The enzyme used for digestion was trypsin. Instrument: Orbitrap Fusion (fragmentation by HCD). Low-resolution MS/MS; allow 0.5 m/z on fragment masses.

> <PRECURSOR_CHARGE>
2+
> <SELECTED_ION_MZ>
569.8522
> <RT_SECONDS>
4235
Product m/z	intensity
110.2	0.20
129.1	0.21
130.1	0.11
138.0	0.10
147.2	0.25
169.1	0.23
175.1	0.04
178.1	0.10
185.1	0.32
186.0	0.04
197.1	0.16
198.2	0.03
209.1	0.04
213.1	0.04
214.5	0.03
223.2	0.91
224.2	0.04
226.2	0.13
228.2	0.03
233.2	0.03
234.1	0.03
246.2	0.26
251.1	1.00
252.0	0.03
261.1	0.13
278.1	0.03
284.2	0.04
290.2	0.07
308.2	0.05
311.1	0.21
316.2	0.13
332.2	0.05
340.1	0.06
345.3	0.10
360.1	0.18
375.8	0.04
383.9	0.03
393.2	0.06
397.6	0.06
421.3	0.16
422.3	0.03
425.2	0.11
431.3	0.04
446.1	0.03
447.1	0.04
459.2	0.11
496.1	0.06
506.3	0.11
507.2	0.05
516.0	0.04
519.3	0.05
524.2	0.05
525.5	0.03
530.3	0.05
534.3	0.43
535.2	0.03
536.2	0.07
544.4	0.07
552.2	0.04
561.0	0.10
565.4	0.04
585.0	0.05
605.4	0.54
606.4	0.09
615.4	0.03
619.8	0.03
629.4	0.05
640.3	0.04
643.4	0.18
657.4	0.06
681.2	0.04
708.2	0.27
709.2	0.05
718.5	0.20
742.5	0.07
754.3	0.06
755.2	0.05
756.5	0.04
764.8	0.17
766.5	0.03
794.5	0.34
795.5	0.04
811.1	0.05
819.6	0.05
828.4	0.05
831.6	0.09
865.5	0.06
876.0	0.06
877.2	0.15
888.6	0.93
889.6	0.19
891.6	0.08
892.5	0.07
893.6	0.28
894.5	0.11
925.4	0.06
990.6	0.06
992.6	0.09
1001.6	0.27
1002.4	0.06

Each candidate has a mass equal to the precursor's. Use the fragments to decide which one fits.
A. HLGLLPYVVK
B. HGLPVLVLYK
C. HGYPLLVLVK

Choice A, HLGLLPYVVK. Count the b and y ions that match: 19 for A, 5 for B and 8 for C.

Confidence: confident, 99%
Annotated peaks: 129.1 y1-H2O, 147.2 y1, 223.2 a2, 228.2 y2-H2O, 233.2 b2-H2O, 246.2 y2, 251.1 b2, 290.2 b3-H2O, 308.2 b3, 345.3 y3, 393.2 a4, 421.3 b4, 422.3 b4 iso1, 506.3 a5, 534.3 b5, 535.2 b5 iso1, 561.0 precursor-H2O^2, 605.4 y5, 606.4 y5 iso1, 718.5 y6, 766.5 a7, 794.5 b7, 795.5 b7 iso1, 831.6 y7, 865.5 a8, 888.6 y8, 889.6 y8 iso1, 893.6 b8, 894.5 b8 iso1, 992.6 b9, 1001.6 y9, 1002.4 y9 iso1